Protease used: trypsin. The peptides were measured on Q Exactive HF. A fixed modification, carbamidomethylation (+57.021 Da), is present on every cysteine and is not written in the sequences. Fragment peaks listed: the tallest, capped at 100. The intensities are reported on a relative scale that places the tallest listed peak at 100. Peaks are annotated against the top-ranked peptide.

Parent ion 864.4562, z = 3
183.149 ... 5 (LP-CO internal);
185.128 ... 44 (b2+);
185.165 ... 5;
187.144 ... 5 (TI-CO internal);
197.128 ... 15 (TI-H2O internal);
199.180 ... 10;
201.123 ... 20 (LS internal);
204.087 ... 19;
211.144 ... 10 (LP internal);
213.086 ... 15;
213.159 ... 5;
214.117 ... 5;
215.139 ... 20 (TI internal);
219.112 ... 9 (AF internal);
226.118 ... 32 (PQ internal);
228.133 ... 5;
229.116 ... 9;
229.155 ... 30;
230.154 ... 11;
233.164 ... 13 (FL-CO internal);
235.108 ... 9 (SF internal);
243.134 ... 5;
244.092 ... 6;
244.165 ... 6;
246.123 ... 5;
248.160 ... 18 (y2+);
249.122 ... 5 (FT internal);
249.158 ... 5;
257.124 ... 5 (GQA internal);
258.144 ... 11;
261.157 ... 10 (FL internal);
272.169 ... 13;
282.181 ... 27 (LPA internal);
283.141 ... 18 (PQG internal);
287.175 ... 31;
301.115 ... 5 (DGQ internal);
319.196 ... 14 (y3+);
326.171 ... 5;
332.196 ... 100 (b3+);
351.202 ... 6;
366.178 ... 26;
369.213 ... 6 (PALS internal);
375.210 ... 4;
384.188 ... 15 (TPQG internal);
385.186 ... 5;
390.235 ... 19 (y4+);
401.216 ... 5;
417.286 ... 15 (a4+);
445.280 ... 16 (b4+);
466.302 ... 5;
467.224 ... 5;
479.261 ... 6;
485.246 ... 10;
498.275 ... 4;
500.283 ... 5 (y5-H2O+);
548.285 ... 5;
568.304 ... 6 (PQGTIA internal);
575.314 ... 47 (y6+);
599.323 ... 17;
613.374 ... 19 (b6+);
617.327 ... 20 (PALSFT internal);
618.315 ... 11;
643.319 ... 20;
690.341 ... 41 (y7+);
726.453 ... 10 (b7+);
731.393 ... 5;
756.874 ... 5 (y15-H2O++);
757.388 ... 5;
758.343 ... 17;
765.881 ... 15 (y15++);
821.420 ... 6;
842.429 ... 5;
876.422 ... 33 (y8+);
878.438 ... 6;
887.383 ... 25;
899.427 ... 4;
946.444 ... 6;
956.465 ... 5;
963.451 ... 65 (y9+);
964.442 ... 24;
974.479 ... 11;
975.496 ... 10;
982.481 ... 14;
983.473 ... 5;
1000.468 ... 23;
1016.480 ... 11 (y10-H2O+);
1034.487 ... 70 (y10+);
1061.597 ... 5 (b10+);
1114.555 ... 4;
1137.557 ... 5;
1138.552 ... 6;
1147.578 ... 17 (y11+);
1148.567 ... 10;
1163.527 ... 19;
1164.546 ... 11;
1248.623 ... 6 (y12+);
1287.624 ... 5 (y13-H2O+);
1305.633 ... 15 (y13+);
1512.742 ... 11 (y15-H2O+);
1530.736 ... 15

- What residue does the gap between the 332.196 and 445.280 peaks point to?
  The spacing of 113.084 matches leucine or isoleucine (L/I), whose residue mass is 113.084.

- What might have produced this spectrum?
  1. LAFLPALSFTPQGTIASWDGQAATK (prob. 99%)

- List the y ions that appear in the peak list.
  y2, y3, y4, y6, y7, y8, y9, y10, y11, y12, y13 and y15.